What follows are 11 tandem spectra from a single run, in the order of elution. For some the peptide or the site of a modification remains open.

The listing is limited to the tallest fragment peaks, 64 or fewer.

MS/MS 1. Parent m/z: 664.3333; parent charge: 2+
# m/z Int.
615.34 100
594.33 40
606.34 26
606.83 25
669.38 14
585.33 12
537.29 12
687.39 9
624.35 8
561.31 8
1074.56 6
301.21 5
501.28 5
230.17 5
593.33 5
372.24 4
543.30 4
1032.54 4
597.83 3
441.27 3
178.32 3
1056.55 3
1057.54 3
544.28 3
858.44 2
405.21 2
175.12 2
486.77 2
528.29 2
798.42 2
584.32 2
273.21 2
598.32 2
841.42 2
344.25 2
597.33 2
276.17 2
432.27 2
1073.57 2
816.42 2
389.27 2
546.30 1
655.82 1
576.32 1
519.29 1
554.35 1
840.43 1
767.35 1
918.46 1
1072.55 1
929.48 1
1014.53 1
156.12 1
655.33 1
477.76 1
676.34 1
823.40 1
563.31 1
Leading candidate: (+229.16)-AAS(+79.97)LDERTR (99%)
Peak assignments: y1 175.12, y2 276.17, y3 432.27, y4 561.31, y5 676.34, b1 301.21, b2 372.24, b5 767.35, y4-H2O 543.30, y4-NH3 544.28, y7-H3PO4 858.44, y8-H3PO4 929.48, b3-H3PO4 441.27, b4-H3PO4 554.35, b5-H3PO4 669.38, b6-H3PO4 798.42, b7-H3PO4++ 477.76, b8-H3PO4++ 528.29, a1 273.21, a2 344.25, precursor-H3PO4++ 615.34, precursor-H2O++ 655.33, precursor-NH3++ 655.82, cleaved tag 230.17

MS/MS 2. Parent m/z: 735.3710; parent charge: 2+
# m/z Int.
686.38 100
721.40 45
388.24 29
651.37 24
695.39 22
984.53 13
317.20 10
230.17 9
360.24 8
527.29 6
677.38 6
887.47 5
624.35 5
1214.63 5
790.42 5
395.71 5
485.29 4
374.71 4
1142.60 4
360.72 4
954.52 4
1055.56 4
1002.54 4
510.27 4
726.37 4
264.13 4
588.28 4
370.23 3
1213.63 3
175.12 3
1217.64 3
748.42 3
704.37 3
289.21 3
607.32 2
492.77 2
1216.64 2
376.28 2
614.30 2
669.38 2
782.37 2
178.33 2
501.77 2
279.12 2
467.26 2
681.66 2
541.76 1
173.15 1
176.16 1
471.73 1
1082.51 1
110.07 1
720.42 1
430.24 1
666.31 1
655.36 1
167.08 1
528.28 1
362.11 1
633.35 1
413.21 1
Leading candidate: (+229.16)-SAPPS(+79.97)PPPPGTR (99%)
Peak assignments: y1 175.12, y4 430.24, y5 527.29, y6 624.35, y7 721.40, y10 1082.51, y10++ 541.76, b1 317.20, b2 388.24, b3 485.29, y4-NH3 413.21, y5-NH3 510.27, y6-NH3 607.32, y7-NH3 704.37, y8-H3PO4 790.42, y8-H3PO4++ 395.71, y9-H3PO4 887.47, y10-H3PO4 984.53, y10-H3PO4++ 492.77, y11-H3PO4 1055.56, y11-H3PO4++ 528.28, b2-H2O 370.23, b5-H3PO4 651.37, b6-H3PO4 748.42, a1 289.21, a2 360.24, precursor-H3PO4++ 686.38, precursor-H2O++ 726.37, internal-PPS(+79.97) 362.11, cleaved tag 230.17

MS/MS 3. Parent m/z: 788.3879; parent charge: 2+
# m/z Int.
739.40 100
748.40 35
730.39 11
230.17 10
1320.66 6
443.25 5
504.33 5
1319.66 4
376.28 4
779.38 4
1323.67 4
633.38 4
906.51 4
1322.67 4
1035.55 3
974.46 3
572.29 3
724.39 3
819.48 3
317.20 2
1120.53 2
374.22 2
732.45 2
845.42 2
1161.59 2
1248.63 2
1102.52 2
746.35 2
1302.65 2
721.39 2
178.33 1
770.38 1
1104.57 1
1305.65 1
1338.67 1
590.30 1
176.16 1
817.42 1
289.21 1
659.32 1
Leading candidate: (+229.16)-SGS(+79.97)ESSVEQK(+229.16) (98%)
Peak assignments: y1 376.28, y2 504.33, y3 633.38, y4 732.45, y5 819.48, y6 906.51, y7 1035.55, b1 317.20, b2 374.22, y8-H3PO4 1104.57, y9-H3PO4 1161.59, b3-H3PO4 443.25, b4-H3PO4 572.29, b5-H3PO4 659.32, b6-H3PO4 746.35, b7-H3PO4 845.42, b8-H3PO4 974.46, b9-H3PO4 1102.52, a1 289.21, precursor-H3PO4++ 739.40, precursor-H2O++ 779.38, cleaved tag 230.17

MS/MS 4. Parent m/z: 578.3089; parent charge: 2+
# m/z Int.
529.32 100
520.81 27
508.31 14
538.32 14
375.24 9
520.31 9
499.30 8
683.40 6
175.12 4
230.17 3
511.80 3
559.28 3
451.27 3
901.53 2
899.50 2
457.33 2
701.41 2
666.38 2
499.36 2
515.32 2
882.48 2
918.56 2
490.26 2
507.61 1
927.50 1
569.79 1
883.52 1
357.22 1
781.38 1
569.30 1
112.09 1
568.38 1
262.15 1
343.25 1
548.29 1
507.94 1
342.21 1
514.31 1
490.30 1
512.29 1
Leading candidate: (+229.16)-LRS(+79.97)DLSR (99%)
Peak assignments: y1 175.12, y2 262.15, y3 375.24, y4 490.26, b1 343.25, b2 499.36, b4 781.38, y3-H2O 357.22, y5-H3PO4 559.28, b3-H3PO4 568.38, b4-H3PO4 683.40, b4-H3PO4++ 342.21, b6-H3PO4 883.52, precursor-H3PO4++ 529.32, precursor-H2O++ 569.30, precursor-NH3++ 569.79, imm. R-NH3 112.09, cleaved tag 230.17

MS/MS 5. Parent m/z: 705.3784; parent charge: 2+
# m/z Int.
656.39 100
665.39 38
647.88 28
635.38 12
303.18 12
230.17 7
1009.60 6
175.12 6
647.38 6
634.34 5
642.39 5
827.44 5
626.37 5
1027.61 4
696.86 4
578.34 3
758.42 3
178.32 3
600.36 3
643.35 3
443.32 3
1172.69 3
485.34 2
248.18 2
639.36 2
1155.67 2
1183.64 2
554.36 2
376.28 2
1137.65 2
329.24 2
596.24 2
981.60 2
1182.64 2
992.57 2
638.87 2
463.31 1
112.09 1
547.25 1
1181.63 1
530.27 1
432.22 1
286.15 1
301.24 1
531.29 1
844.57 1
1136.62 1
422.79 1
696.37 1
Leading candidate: (+229.16)-VRS(+79.97)LNVEQR (99%)
Peak assignments: y1 175.12, y2 303.18, y3 432.22, y4 531.29, y6 758.42, b1 329.24, b2 485.34, y2-NH3 286.15, y7-H3PO4 827.44, b3-H3PO4 554.36, b7-H3PO4 1009.60, b8-H3PO4 1137.65, a1 301.24, precursor-H3PO4++ 656.39, precursor-H2O++ 696.37, precursor-NH3++ 696.86, imm. R-NH3 112.09, cleaved tag 230.17

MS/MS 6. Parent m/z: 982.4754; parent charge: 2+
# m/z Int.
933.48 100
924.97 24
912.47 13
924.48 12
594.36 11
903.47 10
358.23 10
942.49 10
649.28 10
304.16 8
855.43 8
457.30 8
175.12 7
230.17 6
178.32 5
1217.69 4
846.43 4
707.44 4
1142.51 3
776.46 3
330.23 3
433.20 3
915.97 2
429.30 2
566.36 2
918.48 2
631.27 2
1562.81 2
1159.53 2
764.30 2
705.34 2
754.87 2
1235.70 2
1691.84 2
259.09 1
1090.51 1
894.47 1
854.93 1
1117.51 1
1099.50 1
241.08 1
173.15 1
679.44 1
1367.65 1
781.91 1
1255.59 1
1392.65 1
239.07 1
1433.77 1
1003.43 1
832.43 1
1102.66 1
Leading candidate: (+229.16)-QVHIS(+79.97)GIRDSEEER (99%)
Peak assignments: y1 175.12, y2 304.16, y3 433.20, y5 649.28, y6 764.30, y9 1090.51, b1 358.23, b2 457.30, b3 594.36, b4 707.44, y5-H2O 631.27, y10-H3PO4 1159.53, y12-H3PO4++ 705.34, y13-H3PO4++ 754.87, b5-H3PO4 776.46, b8-H3PO4 1102.66, b9-H3PO4 1217.69, b11-H3PO4 1433.77, b12-H3PO4 1562.81, b12-H3PO4++ 781.91, b13-H3PO4 1691.84, b13-H3PO4++ 846.43, a1 330.23, a2 429.30, a3 566.36, a4 679.44, precursor-H3PO4++ 933.48, internal-EE-H2O 241.08, internal-EE 259.09, cleaved tag 230.17

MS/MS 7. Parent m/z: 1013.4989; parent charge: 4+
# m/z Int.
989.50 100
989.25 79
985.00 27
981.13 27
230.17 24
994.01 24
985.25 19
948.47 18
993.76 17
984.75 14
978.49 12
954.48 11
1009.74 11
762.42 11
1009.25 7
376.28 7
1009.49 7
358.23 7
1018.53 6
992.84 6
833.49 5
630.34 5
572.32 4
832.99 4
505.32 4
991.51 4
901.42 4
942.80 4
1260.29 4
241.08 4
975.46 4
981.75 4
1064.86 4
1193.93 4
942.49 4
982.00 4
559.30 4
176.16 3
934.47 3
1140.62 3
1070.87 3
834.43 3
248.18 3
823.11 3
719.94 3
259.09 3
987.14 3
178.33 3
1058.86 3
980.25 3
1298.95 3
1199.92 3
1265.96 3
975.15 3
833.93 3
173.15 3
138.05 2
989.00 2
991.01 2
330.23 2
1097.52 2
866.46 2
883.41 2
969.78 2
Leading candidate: (+229.16)-QSNAS(+79.97)SDVEVEEK(+229.16)ETNVSK(+229.16)EDTDQEEK(+229.16) (35%) / (+229.16)-QSNASS(+79.97)DVEVEEK(+229.16)ETNVSK(+229.16)EDTDQEEK(+229.16) (35%) / (+229.16)-QSNASSDVEVEEK(+229.16)ET(+79.97)NVSK(+229.16)EDTDQEEK(+229.16) (10%)
Peak assignments, taking the likeliest candidate: y1 376.28, y2 505.32, y4 762.42, y6 978.49, y10++ 833.93, y13++ 991.01, y15+++ 823.11, b1 358.23, b3 559.30, b4 630.34, y13-H2O++ 982.00, b7-H3PO4 901.42, a1 330.23, precursor-H3PO4++++ 989.00, precursor-NH3++++ 1009.25, cleaved tag 230.17, y10++ M+1 834.43, y13++ M+1 991.51, precursor-NH3++++ M+1 1009.49, precursor-NH3++++ M+2 1009.74

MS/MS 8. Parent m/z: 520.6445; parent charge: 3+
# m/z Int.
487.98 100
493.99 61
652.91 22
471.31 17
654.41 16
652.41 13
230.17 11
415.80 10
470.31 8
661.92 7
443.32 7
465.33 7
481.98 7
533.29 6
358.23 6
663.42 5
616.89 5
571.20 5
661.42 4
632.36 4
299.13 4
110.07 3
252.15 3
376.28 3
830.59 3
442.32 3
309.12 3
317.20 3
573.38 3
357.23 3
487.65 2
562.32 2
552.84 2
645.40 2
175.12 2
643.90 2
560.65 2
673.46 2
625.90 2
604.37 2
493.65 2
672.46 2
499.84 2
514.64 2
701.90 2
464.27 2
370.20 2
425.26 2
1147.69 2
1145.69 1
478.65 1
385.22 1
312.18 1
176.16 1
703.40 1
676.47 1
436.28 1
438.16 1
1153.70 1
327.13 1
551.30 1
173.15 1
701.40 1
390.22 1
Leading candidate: (+229.16)-SFS(+79.97)VPK(+229.16)K(+229.16) (90%)
Peak assignments: y1 376.28, y3 830.59, y3++ 415.80, y4++ 465.33, b1 317.20, b2 464.27, y5-H3PO4++ 499.84, y6-H3PO4++ 573.38, b3-H3PO4 533.29, b4-H3PO4 632.36, a2 436.28, precursor-H3PO4+++ 487.98, precursor-H2O+++ 514.64, cleaved tag 230.17

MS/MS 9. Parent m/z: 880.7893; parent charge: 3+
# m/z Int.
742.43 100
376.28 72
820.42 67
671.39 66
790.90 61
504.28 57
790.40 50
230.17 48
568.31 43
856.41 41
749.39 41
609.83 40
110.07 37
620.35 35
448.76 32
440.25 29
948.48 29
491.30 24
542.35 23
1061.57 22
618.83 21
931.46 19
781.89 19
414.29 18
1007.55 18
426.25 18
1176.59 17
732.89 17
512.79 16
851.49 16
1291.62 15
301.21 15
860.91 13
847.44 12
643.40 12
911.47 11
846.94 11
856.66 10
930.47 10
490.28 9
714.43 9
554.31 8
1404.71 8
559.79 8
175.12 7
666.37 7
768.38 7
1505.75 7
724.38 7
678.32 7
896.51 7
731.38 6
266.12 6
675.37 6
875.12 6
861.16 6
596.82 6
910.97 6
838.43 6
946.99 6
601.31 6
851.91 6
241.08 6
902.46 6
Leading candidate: (+229.16)-ALQEAHQQTLDDLQAEEDK(+229.16) (99%)
Peak assignments: y1 376.28, y2 491.30, y3 620.35, y4 749.39, y5 820.42, y6 948.48, y7 1061.57, y8 1176.59, y9 1291.62, y10 1404.71, y11 1505.75, b1 301.21, b2 414.29, b3 542.35, b4 671.39, b5 742.43, b6++ 440.25, b7 1007.55, b7++ 504.28, b8++ 568.31, b9++ 618.83, b10++ 675.37, b11++ 732.89, b12++ 790.40, b13++ 846.94, b14++ 910.97, y4-H2O 731.38, y6-H2O 930.47, y6-NH3 931.46, b8-NH3++ 559.79, b9-H2O++ 609.83, b10-H2O++ 666.37, b11-NH3++ 724.38, b12-NH3++ 781.89, b13-NH3++ 838.43, b14-NH3++ 902.46, a4 643.40, a5 714.43, precursor-NH3+++ 875.12, internal-HQ 266.12, imm. H 110.07, cleaved tag 230.17, b12++ M+1 790.90, b13++ M+1 847.44, b14++ M+1 911.47

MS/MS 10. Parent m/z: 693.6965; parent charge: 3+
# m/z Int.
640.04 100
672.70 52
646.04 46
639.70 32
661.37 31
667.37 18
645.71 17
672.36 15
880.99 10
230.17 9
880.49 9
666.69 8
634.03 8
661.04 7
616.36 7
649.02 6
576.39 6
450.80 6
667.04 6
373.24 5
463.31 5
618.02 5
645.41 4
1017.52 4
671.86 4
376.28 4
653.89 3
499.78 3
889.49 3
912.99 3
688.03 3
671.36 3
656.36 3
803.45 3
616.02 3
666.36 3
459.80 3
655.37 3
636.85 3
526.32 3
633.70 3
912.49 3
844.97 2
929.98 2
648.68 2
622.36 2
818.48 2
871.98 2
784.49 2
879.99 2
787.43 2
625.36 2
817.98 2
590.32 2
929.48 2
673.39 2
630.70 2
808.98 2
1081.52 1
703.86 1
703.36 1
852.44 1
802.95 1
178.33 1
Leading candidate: (+229.16)-M(+15.99)NVFNTEVRS(+79.97)LSK(+229.16) (90%)
Peak assignments: y1 376.28, y2 463.31, y3 576.39, y6++ 499.78, b3 590.32, b7 1081.52, y4-H3PO4 645.41, y6-H3PO4++ 450.80, y12-H3PO4++ 802.95, b3-CH4SO 526.32, b4-CH4SO 673.39, b5-CH4SO 787.43, b7-CH4SO 1017.52, b10-H3PO4++ 703.36, precursor-H3PO4+++ 661.04, precursor-CH4SO+++ 672.36, precursor-NH3+++ 688.03, cleaved tag 230.17, b10-H3PO4++ M+1 703.86

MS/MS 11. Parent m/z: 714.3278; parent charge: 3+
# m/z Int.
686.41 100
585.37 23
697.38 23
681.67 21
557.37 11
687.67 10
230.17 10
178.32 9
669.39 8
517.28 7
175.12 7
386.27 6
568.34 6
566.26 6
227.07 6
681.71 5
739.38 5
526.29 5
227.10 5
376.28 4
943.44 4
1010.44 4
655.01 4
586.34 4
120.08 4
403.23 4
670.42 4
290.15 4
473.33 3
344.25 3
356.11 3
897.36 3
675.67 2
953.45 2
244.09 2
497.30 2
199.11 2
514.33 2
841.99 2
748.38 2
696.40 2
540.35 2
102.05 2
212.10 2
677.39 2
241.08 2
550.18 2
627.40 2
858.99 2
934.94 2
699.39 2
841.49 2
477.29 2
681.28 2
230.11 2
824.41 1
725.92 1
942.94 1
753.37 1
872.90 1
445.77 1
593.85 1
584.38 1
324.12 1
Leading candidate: (+229.16)-K(+229.16)C(+45.99)S(+79.97)LDISEDFEDR (99%)
Peak assignments: y1 175.12, y2 290.15, y4 566.26, y5 681.28, y7 897.36, y8 1010.44, b3-H3PO4++ 403.23, b5-H3PO4++ 517.28, b9-H3PO4++ 739.38, b12-H3PO4++ 934.94, precursor-H3PO4+++ 681.67, imm. E 102.05, imm. F 120.08, cleaved tag 230.17

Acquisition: Organism: Mus musculus. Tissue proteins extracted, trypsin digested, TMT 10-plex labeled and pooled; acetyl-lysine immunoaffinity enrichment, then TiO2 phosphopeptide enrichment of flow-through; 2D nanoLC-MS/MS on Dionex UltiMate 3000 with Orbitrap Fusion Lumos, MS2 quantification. Sample conditions: strain: C57BL/6J; material: quadriceps muscle; extract: TiO2 phosphopeptide enrichment (acetyl-lysine flow-through); sex: male; mixed groups: young, aged, aged + Corylin, pooled reference. The enzyme used for digestion was trypsin. Recorded on Orbitrap Fusion Lumos.